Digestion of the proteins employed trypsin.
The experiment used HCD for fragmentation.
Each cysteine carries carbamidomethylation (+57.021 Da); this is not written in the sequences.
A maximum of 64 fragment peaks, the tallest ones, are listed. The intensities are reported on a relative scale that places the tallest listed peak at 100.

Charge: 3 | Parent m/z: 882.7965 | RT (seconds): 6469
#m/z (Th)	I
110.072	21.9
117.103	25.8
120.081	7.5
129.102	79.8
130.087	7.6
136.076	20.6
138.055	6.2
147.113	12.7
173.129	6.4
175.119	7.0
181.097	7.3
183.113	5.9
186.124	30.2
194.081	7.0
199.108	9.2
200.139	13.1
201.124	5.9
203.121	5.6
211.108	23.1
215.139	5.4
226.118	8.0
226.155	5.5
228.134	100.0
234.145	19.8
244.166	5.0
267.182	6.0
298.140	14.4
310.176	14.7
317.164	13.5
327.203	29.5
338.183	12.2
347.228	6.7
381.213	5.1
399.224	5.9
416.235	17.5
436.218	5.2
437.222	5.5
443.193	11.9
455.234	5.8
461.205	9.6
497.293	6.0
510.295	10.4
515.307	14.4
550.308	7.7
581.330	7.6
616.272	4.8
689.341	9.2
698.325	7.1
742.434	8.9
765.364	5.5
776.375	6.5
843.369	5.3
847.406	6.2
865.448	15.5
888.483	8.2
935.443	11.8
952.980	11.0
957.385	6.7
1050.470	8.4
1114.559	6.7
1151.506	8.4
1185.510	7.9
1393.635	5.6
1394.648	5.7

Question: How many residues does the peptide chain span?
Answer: The peptide has 24 residues.

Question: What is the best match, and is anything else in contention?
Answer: VQVMGKVPTISINKTDGCHAYLSK (0.99)

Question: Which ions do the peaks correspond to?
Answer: b2 (228.134), y1-18 (129.102), internal GK (186.124), b3 (327.203), b2-17 (211.108), imm. H (110.072), imm. Y (136.076), y2 (234.145), internal VMGK (416.235), b3-17 (310.176), internal MGK (317.164), a2 (200.139), y1 (147.113), y8 (935.443), y17^2 (952.980), y4 (510.295), internal PT (199.108), b7 (742.434), y9 (1050.470), y10 (1151.506), y1-17 (130.087), y5 (581.330), internal PT-18 (181.097), y3 (347.228), internal IS-28 (173.129), internal IS-18 (183.113), internal IS (201.124), internal PTIS (399.224), internal TI (215.139)

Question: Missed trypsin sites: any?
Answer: Missed cleavage count: 2; located after K6 and K14.

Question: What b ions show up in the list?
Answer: b2, b3 and b7.

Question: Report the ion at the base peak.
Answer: mz=228.134; ion=b2; description=the first 2 residues (VQ), charge 1+